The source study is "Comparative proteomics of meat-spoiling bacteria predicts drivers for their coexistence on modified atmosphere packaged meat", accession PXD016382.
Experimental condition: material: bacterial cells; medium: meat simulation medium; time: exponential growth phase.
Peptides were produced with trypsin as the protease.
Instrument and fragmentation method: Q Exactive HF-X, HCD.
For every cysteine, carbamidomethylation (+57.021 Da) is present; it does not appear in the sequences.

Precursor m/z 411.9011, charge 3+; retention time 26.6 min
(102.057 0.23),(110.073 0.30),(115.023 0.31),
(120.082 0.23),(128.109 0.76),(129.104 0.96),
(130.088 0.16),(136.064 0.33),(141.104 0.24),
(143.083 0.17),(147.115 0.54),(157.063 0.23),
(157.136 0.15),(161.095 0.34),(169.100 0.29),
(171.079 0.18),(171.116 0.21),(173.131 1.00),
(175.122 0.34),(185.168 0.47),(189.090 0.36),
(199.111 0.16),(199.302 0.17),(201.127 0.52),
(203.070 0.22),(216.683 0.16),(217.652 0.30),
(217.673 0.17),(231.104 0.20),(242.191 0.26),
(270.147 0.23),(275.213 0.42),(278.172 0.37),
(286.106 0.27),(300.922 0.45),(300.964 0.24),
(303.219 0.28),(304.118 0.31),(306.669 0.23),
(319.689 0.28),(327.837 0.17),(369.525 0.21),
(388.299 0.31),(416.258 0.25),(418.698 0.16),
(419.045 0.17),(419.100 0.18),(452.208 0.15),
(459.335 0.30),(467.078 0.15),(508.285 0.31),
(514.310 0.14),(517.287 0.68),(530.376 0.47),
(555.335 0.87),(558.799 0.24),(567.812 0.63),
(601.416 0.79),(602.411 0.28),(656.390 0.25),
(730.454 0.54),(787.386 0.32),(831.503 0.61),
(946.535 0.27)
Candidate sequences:
- VTSDTQ(+0.98)AAALKK (prob. 0.99)
Modifications: deamidation on Q6 | Bonds covered: 11 of 11 | Protein: peptidylprolyl isomerase (BTBSAS_90081, A0A1D2KYS8) | Species: Brochothrix thermosphacta
Annotated peaks: [(129.104, "y1-H2O"), (130.088, "y1-NH3"), (147.115, "y1"), (173.131, "a2"), (201.127, "b2"), (270.147, "b3-H2O"), (275.213, "y2"), (286.106, "internal TSD-H2O"), (304.118, "internal TSD"), (388.299, "y3"), (416.258, "y8²⁺"), (459.335, "y4"), (508.285, "y10-H2O²⁺"), (517.287, "y10²⁺"), (530.376, "y5"), (558.799, "y11-H2O²⁺"), (567.812, "y11²⁺"), (601.416, "y6"), (730.454, "y7"), (831.503, "y8"), (946.535, "y9")]